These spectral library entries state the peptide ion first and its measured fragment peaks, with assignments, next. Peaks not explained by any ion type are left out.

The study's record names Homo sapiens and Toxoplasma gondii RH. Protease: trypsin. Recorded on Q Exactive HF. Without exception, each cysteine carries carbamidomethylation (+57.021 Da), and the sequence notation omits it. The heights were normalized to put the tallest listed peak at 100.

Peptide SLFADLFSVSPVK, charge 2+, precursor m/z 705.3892
[
120.081|17 imm F
173.129|21 a2
197.128|4 internal-PV
201.124|12 b2
334.141|16 internal-FAD
343.235|25 y3
348.193|9 b3
419.233|4 b4
430.267|38 y4
529.334|7 y5
534.258|4 b5
616.369|36 y6
763.438|74 y7
876.518|39 y8
1062.591|100 y10
1209.656|92 y11
]
Confidence in the match: 99%

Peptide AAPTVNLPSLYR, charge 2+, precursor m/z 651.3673
[
136.076|13 imm Y
175.120|7 y1
412.221|6 internal-PTVN
580.324|6 y10^2
618.320|9 y5-NH3
635.354|71 y5
748.438|26 y6
862.479|100 y7
961.546|73 y8
1062.599|49 y9
1159.639|20 y10
]
Confidence in the match: 99%